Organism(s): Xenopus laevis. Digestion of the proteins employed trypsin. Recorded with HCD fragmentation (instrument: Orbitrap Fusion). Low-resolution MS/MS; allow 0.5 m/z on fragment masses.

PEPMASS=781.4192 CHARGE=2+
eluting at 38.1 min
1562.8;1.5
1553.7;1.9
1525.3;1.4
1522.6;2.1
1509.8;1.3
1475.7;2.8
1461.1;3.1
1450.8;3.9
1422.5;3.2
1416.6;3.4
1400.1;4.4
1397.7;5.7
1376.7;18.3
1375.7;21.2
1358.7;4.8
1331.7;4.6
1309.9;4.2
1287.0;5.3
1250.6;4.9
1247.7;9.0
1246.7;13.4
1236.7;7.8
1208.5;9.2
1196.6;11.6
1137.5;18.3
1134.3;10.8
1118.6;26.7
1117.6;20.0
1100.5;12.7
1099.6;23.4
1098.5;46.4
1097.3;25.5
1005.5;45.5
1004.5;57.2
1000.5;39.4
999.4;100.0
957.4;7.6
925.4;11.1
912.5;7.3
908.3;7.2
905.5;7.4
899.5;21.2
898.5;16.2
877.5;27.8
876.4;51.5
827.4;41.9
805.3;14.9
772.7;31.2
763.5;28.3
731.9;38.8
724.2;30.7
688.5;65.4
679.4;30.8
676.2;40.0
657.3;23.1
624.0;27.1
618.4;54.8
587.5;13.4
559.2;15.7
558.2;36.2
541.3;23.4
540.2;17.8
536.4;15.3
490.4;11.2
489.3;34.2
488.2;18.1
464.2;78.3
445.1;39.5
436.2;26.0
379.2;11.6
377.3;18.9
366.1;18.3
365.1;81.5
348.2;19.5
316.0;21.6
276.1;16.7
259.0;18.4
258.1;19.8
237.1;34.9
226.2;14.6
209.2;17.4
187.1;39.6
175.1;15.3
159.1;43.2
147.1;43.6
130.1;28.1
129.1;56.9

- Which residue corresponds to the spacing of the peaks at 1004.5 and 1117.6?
  For a gap of 113.1, the match is leucine or isoleucine (L/I), with residue mass 113.1.

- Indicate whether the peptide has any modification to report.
  No, there is none to report.

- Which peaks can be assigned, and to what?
  999.4 b9+, 464.2 y4+, 688.5 y12++, 1004.5 y9+, 129.1 y1-H2O+, 876.4 y8+, 1098.5 b10+, 1005.5 y9+ isotope, 147.1 y1+, 159.1 a2+, 676.2 y6+, 187.1 b2+, 445.1 b4+, 1000.5 b9+ isotope, 558.2 b5+, 772.7 precursor-H2O++, 877.5 y8+ isotope, 624.0 y11++, 316.0 b3+, 1375.7 y12+, 1117.6 y10+, 258.1 y2-H2O+, 377.3 y3+, 1376.7 y12+ isotope, 540.2 b5-H2O+, 276.1 y2+, 559.2 b5+ isotope, 805.3 y7+, 1246.7 y11+, 379.2 b7++, 1247.7 y11+ isotope, 1397.7 b13-H2O+, 1358.7 y12-NH3+

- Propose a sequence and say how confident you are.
  SVEELKAELVSTEK
Certainty: 99%